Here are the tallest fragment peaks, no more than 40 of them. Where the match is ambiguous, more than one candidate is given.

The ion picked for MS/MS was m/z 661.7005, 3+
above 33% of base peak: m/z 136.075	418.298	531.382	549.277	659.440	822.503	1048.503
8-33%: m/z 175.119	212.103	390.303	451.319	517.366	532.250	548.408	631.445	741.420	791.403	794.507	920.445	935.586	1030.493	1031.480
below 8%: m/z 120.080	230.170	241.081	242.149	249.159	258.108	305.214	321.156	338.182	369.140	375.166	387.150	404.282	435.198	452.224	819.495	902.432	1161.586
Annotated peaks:
175.119 y1
338.182 y2
452.224 y3
549.277 y4
791.403 y6
920.445 y7
1048.503 y8
1161.586 y9
418.298 b1
531.382 b2
659.440 b3
822.503 b4
935.586 b5
321.156 y2-17
435.198 y3-17
532.250 y4-17
902.432 y7-18
1030.493 y8-18
1031.480 y8-17
390.303 a1
631.445 a3
794.507 a4
212.103 PN internal
242.149 LQ internal
258.108 QE internal
369.140 QEE-18 internal
375.166 PNY internal
387.150 QEE internal
136.075 Imm-Y
305.214 tag ion
Peptide matches:
1) [TMTpro]-LLQYIQEEIPNYR: 99%
Monoisotopic mass: 1982.0798 Da
Mass error: -0.0 ppm
Matched intensity: 90%
Backbone bonds with an ion: 11 of 12
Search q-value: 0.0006
From protein: Phosphoribosyl pyrophosphate synthase-associated protein 1 (Prpsap1, Q9D0M1)
Protein positions: 157-169
Protein's organism: Mus musculus
Observed mass: 1982.080 Da
Termini: one end was not made by the enzyme
Order not fixed by the main ion series: E8-I9

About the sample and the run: The sample was prepared from Mus musculus. Sample conditions: material: chondrocytes; extract: total protein (unenriched); fraction: 11. Protein cleavage by trypsin. Source instrument: Orbitrap Fusion Lumos.